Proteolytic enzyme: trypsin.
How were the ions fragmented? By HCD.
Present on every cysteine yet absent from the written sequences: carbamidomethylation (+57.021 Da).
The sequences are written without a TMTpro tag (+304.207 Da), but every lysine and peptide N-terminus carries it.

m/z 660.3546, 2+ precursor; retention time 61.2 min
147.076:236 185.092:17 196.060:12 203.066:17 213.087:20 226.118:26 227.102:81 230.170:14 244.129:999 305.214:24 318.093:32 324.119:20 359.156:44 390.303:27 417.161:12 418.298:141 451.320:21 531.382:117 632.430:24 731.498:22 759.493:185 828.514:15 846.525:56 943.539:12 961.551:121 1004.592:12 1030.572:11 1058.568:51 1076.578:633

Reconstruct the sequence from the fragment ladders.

The precursor's neutral mass is 1318.695 Da, given m/z 660.3546 and charge 2+.

The y ions, taken from the C-terminus, build up from water plus a proton (19.018):
y1 147.076: +128.058 = Q
y2 244.129: +97.053 = P
y3 359.156: +115.027 = D
Intact peptide (MH+) less the final y ion: 960.55 = a stretch that the mass alone does not identify

In the b series, reading runs from the N-terminus and begins at a proton (1.007):
b1 418.298: +417.291 = L/I with the terminal +304.21
b2 531.382: +113.084 = L/I
b4 759.493: +228.111 = a gap that could be D + L/I, or E + V, or M + P
b5 846.525: +87.032 = S
b6 961.551: +115.026 = D
b7 1076.578: +115.027 = D
Remainder from the last b ion to MH+ minus water: 225.11 = a gap that could be P + Q

Putting the steps together: LL<228.111>SDDPQ. This is not a full sequence. Leu and Ile weigh the same, so both are written L.

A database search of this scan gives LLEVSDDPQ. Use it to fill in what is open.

EV accounts for the 228.111 gap (calc. 228.111).
Whole peptide: calculated 1318.694 Da, measured 1318.695.

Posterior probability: 99%
Labelled peaks: 147.076 -> y1; 244.129 -> y2; 359.156 -> y3; 418.298 -> b1; 531.382 -> b2; 759.493 -> b4; 846.525 -> b5; 961.551 -> b6; 1076.578 -> b7; 226.118 -> y2-H2O; 227.102 -> y2-NH3; 828.514 -> b5-H2O; 943.539 -> b6-H2O; 1058.568 -> b7-H2O; 390.303 -> a1; 632.430 -> a3; 731.498 -> a4; 185.092 -> internal DP-CO; 203.066 -> internal SD; 213.087 -> internal DP; 318.093 -> internal SDD; 417.161 -> internal VSDD; 305.214 -> whole tag